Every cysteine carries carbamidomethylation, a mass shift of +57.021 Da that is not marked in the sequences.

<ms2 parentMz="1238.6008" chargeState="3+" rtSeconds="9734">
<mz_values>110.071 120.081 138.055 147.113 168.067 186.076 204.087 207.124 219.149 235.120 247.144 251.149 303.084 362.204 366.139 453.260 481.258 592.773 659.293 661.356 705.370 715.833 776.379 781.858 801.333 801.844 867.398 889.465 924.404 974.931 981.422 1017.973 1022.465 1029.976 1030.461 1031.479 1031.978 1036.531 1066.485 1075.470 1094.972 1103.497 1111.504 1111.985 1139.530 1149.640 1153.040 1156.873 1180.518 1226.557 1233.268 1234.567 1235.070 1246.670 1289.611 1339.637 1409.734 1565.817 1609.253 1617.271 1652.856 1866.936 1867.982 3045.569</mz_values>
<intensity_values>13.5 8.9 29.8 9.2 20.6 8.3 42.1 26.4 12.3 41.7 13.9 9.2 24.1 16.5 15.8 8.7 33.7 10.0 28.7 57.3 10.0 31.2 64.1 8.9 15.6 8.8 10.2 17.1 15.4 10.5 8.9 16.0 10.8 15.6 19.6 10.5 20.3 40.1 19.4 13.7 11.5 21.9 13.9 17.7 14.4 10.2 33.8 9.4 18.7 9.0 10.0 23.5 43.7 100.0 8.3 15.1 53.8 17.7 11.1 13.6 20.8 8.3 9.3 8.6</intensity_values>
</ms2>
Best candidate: VFPHPQDCAQHLMNGDTLSGVYPIFLN[Deamidated]GELSQK, probability 99%
Theoretical neutral mass: 3712.7654 Da
Share of listed intensity explained: 70%
Cleavages seen: 19 of 32
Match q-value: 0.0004
Protein: Tenascin-R (TNR, Q92752)
Location: 1131-1163
Protein's organism: Homo sapiens
Measured neutral mass: 3712.781 Da
Residues the ladder does not order: V1-F2, P3-H4, P5-C8, A9-Q10, M13-D16, P23-I24, G28-L30, S31-Q32
Explained peaks:
m/z 110.071: imm. H
m/z 120.081: imm. F
m/z 147.113: y1
m/z 207.124: int. PH-CO
m/z 219.149: a2
m/z 235.120: int. PH
m/z 247.144: b2
m/z 251.149: int. HL
m/z 362.204: y3
m/z 453.260: a4
m/z 481.258: b4
m/z 659.293: b11^2+
m/z 661.356: y6
m/z 705.370: y12^2+
m/z 715.833: b12^2+
m/z 776.379: y7
m/z 889.465: y8
m/z 924.404: b16^2+
m/z 974.931: b17^2+
m/z 981.422: b8
m/z 1022.465: b18-H2O^2+
m/z 1031.479: b18^2+
m/z 1031.978: b18^2+ 13C
m/z 1036.531: y9
m/z 1066.485: b19-NH3^2+
m/z 1094.972: b20-NH3^2+
m/z 1103.497: b20^2+
m/z 1153.040: b21^2+
m/z 1180.518: b10
m/z 1234.567: b22^2+
m/z 1235.070: b22^2+ 13C
m/z 1246.670: y11
m/z 1339.637: b24^2+
m/z 1409.734: y12
m/z 1565.817: y14
m/z 1617.271: y29^2+
m/z 1652.856: y15

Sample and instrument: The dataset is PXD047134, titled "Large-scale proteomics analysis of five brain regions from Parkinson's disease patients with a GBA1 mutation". Organism of origin: Homo sapiens. Sample details: material: brain tissue; clinical group: idiopathic Parkinson's disease. Digested with trypsin. How were the spectra acquired? On Q Exactive HF, using HCD.